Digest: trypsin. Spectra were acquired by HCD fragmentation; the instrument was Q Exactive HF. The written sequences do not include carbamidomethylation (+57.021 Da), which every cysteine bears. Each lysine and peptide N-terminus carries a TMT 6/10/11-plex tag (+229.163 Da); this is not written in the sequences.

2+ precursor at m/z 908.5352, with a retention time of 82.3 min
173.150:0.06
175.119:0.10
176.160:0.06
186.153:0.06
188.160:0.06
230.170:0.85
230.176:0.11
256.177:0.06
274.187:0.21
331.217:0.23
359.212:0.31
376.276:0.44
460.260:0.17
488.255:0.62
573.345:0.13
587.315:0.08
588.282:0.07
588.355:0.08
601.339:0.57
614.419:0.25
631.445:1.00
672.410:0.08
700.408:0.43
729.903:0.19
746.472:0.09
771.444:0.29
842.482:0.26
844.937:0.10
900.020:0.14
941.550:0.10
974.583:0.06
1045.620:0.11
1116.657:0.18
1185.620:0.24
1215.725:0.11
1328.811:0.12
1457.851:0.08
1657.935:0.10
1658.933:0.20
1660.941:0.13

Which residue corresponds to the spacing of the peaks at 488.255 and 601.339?
The spacing of 113.084 matches leucine or isoleucine (L/I), whose residue mass is 113.084.

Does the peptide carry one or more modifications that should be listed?
Negative.

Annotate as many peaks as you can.
376.276 = y1, 631.445 = y3, 746.472 = y4, 974.583 = y6, 1045.620 = y7, 1116.657 = y8, 1215.725 = y9, 1328.811 = y10, 1457.851 = y11, 359.212 = b1, 488.255 = b2, 601.339 = b3, 700.408 = b4, 771.444 = b5, 842.482 = b6, 941.550 = b7, 1185.620 = b9, 614.419 = y3-NH3, 331.217 = a1, 460.260 = a2, 573.345 = a3, 672.410 = a4, 900.020 = precursor-NH3++, 256.177 = int(VR), 230.170 = whole tag

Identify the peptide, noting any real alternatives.
EELVAAVEDVRK
Conf.: 0.99

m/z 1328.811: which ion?
You are looking at y10 at m/z 1328.811, which corresponds to the last 10 residues (LVAAVEDVRK), charge 1+.

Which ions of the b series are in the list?
b1, b2, b3, b4, b5, b6, b7 and b9.

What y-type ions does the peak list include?
y1, y3, y4, y6, y7, y8, y9, y10 and y11.

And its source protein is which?
Catenin alpha-1 (CTNNA1, P35221), residues 88 to 99; number of other genes with the same peptide: 1.